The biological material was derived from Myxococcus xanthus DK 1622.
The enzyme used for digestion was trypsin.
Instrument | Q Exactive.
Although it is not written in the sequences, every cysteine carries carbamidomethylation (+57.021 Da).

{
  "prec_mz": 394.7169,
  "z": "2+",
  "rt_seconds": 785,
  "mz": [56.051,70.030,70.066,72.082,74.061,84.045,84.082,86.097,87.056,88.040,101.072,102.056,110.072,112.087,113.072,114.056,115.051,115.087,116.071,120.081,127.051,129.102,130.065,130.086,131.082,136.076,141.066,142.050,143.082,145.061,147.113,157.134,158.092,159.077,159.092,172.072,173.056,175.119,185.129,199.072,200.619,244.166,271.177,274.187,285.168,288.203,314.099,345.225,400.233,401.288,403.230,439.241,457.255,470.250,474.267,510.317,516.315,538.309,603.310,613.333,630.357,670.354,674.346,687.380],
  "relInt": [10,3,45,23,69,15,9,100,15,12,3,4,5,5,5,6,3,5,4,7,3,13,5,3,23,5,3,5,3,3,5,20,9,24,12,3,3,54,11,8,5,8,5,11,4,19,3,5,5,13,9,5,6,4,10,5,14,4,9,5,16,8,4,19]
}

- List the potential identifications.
  TGNDILR
ID confidence: 99%
Alternatives: none close

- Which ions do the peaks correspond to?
  y1 (175.119) | y2 (288.203) | y3 (401.288) | y4 (516.315) | y5 (630.357) | y6 (687.380) | b2 (159.077) | y1-17 (158.092) | y2-17 (271.177) | y5-17 (613.333) | y6-17 (670.354) | b2-18 (141.066) | a1 (74.061) | a2 (131.082) | int. GN (172.072) | L/I immonium (86.097) | N immonium (87.056) | D immonium (88.040) | R-17 immonium (112.087)

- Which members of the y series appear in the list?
  y1, y2, y3, y4, y5 and y6.